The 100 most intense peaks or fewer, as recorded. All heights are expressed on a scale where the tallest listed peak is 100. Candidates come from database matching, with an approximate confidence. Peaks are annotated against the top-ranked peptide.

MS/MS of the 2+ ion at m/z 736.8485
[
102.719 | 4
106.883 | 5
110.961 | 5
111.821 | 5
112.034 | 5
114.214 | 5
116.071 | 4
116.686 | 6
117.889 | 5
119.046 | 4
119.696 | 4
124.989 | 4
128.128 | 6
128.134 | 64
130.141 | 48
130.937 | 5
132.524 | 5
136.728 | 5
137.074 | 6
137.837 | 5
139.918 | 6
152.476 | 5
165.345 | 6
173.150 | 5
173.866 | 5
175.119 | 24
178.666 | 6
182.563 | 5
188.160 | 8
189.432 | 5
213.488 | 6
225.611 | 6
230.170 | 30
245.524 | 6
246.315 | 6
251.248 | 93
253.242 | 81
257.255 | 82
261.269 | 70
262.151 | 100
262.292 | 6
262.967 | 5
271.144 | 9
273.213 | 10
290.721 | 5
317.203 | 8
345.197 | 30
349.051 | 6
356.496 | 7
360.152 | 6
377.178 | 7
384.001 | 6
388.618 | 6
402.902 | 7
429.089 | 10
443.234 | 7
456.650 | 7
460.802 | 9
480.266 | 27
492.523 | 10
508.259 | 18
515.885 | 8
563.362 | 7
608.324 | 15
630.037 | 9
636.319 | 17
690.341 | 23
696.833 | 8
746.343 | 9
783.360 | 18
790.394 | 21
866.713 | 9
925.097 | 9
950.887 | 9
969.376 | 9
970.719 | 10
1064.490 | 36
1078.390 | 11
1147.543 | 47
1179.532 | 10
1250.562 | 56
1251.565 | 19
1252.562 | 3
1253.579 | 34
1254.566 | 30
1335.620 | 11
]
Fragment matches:
mz,ion
175.119,y1 +R
262.151,y2 +S
377.178,y3 +D
690.341,y6 +ALE
345.197,b1 +[TMT6plex]-D
508.259,b2 +Y
636.319,b3 +Q
783.360,b4 +M[Oxidation]
360.152,y3-NH3
790.394,b5-CH4SO
1147.543,b8-CH4SO
317.203,a1
480.266,a2
608.324,a3
230.170,intact tag
128.128,tag reporter
128.134,tag reporter
130.141,tag reporter
Assignment: [TMT6plex]-DYQM[Oxidation]ALEDSR [near certain]
PTMs: a TMT 6/10/11-plex tag on the N-terminus and oxidation on M4 | Chemical formula: C58[13C]4H98N15[15N]O23S | Theoretical neutral mass: 1471.6816 Da | Intensity explained: 36% | Protein match: Rootletin (MGAL_10B030738, A0A8B6DTX0) | Position in protein: 1404-1413 | Organism: Mytilus galloprovincialis | Measured neutral mass: 1471.682 Da

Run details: Sampled organism(s): Mytilus galloprovincialis. The sample: run type: fraction series; material: gills; mixed conditions: control, solvent control (acetone) and TDCPP 10 µg/L at 7 and 28 days; extract: high pH reversed-phase peptide fraction; fraction: fraction 1. The proteins were cleaved with trypsin. The spectra were recorded on LTQ Orbitrap Elite.